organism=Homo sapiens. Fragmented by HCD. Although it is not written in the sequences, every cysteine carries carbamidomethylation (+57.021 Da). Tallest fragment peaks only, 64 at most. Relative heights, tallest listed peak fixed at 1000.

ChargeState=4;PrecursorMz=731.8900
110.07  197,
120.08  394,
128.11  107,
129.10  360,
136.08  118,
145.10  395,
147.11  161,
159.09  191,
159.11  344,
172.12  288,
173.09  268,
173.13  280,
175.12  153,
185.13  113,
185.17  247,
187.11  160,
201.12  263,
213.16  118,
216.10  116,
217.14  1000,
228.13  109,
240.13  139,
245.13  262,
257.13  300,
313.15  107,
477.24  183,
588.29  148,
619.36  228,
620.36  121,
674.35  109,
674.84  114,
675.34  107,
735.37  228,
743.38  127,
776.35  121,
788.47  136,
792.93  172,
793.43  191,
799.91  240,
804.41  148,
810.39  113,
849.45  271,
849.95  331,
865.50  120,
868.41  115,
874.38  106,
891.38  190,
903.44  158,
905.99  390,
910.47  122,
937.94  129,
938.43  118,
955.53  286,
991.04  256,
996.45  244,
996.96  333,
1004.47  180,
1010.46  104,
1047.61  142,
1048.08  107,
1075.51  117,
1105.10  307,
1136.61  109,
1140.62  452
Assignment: MIGGASQADLAVLVISARKGEFETGFEK (0.90)
Modifications: none; Molecular formula: C129H210N34O41S; Calculated monoisotopic mass: 2923.5113 Da; Share of listed intensity explained: 38%; Backbone bonds with an ion: 10 of 27; Observed mass: 2923.531 Da
Annotated peaks:
120.08 → imm. F
129.10 → y1-H2O
147.11 → y1
216.10 → int(GAS)
217.14 → a2
228.13 → int(IGG)
245.13 → b2
743.38 → y13²⁺
799.91 → y14²⁺
849.45 → y15²⁺
849.95 → y15²⁺ M+1
905.99 → y16²⁺
955.53 → y17²⁺
991.04 → y18²⁺
1105.10 → y20²⁺
1140.62 → y21²⁺